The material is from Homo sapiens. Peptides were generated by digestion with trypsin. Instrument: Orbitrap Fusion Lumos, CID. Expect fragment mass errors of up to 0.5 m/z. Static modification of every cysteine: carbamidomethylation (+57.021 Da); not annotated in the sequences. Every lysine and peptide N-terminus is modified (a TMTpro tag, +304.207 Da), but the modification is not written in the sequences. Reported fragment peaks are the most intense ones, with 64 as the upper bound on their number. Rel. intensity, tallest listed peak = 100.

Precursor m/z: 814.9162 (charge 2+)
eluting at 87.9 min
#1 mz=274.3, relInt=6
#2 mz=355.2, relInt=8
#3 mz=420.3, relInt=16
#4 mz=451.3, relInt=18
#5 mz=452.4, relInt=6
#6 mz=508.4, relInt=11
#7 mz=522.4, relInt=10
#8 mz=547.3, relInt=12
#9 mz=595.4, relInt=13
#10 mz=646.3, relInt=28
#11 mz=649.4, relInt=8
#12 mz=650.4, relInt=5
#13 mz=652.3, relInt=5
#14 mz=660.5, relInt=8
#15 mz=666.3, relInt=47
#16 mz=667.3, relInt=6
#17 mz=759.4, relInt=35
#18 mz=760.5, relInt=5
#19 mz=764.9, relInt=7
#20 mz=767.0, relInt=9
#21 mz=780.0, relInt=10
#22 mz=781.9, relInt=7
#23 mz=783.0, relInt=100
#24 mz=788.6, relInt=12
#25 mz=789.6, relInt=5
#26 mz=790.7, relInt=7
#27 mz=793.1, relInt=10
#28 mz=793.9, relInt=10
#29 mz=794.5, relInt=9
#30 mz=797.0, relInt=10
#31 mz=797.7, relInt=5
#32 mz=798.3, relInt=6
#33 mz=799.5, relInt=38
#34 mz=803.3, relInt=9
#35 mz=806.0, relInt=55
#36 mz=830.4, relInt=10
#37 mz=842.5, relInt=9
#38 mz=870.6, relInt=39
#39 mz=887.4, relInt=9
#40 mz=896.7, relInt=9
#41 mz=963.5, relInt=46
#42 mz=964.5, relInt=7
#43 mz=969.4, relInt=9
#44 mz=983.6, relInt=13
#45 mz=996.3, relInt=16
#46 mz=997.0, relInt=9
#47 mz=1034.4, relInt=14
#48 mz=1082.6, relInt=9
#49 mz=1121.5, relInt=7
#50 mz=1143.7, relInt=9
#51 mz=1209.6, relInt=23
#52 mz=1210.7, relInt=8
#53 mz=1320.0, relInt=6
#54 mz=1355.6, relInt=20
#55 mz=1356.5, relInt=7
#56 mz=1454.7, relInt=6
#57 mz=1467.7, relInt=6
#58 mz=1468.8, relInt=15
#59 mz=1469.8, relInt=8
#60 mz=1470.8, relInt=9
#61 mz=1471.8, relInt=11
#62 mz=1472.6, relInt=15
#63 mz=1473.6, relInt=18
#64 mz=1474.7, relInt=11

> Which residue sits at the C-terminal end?
R (arginine).

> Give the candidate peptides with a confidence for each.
{"DMDGFVSGLEVR": 0.99}

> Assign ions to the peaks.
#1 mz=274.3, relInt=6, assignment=y2+
#2 mz=355.2, relInt=8, assignment=?
#3 mz=420.3, relInt=16, assignment=b1+
#4 mz=451.3, relInt=18, assignment=?
#5 mz=452.4, relInt=6, assignment=?
#6 mz=508.4, relInt=11, assignment=?
#7 mz=522.4, relInt=10, assignment=?
#8 mz=547.3, relInt=12, assignment=?
#9 mz=595.4, relInt=13, assignment=?
#10 mz=646.3, relInt=28, assignment=?
#11 mz=649.4, relInt=8, assignment=?
#12 mz=650.4, relInt=5, assignment=?
#13 mz=652.3, relInt=5, assignment=?
#14 mz=660.5, relInt=8, assignment=y6+
#15 mz=666.3, relInt=47, assignment=b3+
#16 mz=667.3, relInt=6, assignment=b3+ isotope
#17 mz=759.4, relInt=35, assignment=y7+
#18 mz=760.5, relInt=5, assignment=y7+ isotope
#19 mz=764.9, relInt=7, assignment=?
#20 mz=767.0, relInt=9, assignment=?
#21 mz=780.0, relInt=10, assignment=?
#22 mz=781.9, relInt=7, assignment=?
#23 mz=783.0, relInt=100, assignment=?
#24 mz=788.6, relInt=12, assignment=?
#25 mz=789.6, relInt=5, assignment=?
#26 mz=790.7, relInt=7, assignment=?
#27 mz=793.1, relInt=10, assignment=?
#28 mz=793.9, relInt=10, assignment=?
#29 mz=794.5, relInt=9, assignment=?
#30 mz=797.0, relInt=10, assignment=?
#31 mz=797.7, relInt=5, assignment=?
#32 mz=798.3, relInt=6, assignment=?
#33 mz=799.5, relInt=38, assignment=?
#34 mz=803.3, relInt=9, assignment=?
#35 mz=806.0, relInt=55, assignment=precursor-H2O++
#36 mz=830.4, relInt=10, assignment=?
#37 mz=842.5, relInt=9, assignment=a5+
#38 mz=870.6, relInt=39, assignment=b5+
#39 mz=887.4, relInt=9, assignment=?
#40 mz=896.7, relInt=9, assignment=?
#41 mz=963.5, relInt=46, assignment=y9+
#42 mz=964.5, relInt=7, assignment=y9+ isotope
#43 mz=969.4, relInt=9, assignment=b6+
#44 mz=983.6, relInt=13, assignment=?
#45 mz=996.3, relInt=16, assignment=?
#46 mz=997.0, relInt=9, assignment=?
#47 mz=1034.4, relInt=14, assignment=?
#48 mz=1082.6, relInt=9, assignment=?
#49 mz=1121.5, relInt=7, assignment=?
#50 mz=1143.7, relInt=9, assignment=?
#51 mz=1209.6, relInt=23, assignment=y11+
#52 mz=1210.7, relInt=8, assignment=y11+ isotope
#53 mz=1320.0, relInt=6, assignment=?
#54 mz=1355.6, relInt=20, assignment=b10+
#55 mz=1356.5, relInt=7, assignment=b10+ isotope
#56 mz=1454.7, relInt=6, assignment=b11+
#57 mz=1467.7, relInt=6, assignment=?
#58 mz=1468.8, relInt=15, assignment=?
#59 mz=1469.8, relInt=8, assignment=?
#60 mz=1470.8, relInt=9, assignment=?
#61 mz=1471.8, relInt=11, assignment=?
#62 mz=1472.6, relInt=15, assignment=?
#63 mz=1473.6, relInt=18, assignment=?
#64 mz=1474.7, relInt=11, assignment=?

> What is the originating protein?
Epidermal growth factor receptor substrate 15 (EPS15, P42566), residues 238 to 249.

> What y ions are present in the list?
y2, y6, y7, y9 and y11.